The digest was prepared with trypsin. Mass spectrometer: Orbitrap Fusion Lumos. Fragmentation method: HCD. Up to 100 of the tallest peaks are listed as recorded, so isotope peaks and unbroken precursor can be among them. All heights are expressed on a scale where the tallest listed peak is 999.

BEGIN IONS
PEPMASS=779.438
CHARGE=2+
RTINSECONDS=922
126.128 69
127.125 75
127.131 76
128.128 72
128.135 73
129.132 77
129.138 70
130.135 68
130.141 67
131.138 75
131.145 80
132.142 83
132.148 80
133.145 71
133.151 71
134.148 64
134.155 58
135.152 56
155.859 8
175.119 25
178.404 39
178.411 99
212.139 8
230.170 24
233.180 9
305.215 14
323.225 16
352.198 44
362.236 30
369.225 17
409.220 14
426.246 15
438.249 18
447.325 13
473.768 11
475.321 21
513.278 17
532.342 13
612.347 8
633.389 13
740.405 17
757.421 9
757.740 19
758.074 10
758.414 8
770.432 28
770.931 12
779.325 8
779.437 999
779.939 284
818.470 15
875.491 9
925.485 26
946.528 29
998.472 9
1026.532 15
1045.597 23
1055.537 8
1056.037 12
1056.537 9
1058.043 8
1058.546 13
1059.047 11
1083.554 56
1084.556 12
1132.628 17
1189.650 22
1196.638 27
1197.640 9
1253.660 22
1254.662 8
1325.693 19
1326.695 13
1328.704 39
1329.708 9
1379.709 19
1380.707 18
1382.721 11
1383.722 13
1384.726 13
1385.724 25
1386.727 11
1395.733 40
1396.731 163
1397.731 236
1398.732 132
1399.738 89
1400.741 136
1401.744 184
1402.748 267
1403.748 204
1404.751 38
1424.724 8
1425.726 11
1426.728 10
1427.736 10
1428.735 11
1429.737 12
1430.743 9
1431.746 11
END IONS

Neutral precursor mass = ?
Subtract 1.00728 from the m/z and multiply the result by 2: 1556.861 Da.

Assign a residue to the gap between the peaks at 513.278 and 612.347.
Here the gap is 99.069, a match for valine (V) with its residue mass of 99.068.

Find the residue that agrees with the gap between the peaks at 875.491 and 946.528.
The residue matching the gap of 71.037 is alanine (A), residue mass 71.037.

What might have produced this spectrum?
  (+304.21)-GLGTGQGAVSGPPR | 99%

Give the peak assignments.
tag reporter 126.13, tag reporter 127.13, tag reporter 127.13, tag reporter 128.13, tag reporter 128.14, tag reporter 129.13, tag reporter 129.14, tag reporter 130.14, tag reporter 130.14, tag reporter 131.14, tag reporter 131.15, tag reporter 132.14, tag reporter 132.15, tag reporter 133.15, tag reporter 133.15, tag reporter 134.15, tag reporter 134.16, tag reporter 135.15, y1+ 175.12, whole tag 305.22, y3-NH3+ 352.20, b1+ 362.24, y3+ 369.23, y4-NH3+ 409.22, y4+ 426.25, a2+ 447.33, b2+ 475.32, y5+ 513.28, b3+ 532.34, y6+ 612.35, b4+ 633.39, y8+ 740.41, p-H2O++ 770.43, p-H2O++ M+1 770.93, p++ 779.44, p++ M+1 779.94, b6+ 818.47, b7+ 875.49, y10+ 925.49, b8+ 946.53, y11+ 1026.53, b9+ 1045.60, y12+ 1083.55, y12+ M+1 1084.56, b10+ 1132.63, b11+ 1189.65, y13+ 1196.64, y13+ M+1 1197.64

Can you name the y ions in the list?
y1, y3, y4, y5, y6, y8, y10, y11, y12 and y13.

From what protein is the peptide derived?
Menin (MEN1, O00255), residues 503 to 516.

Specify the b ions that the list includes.
b1, b2, b3, b4, b6, b7, b8, b9, b10 and b11.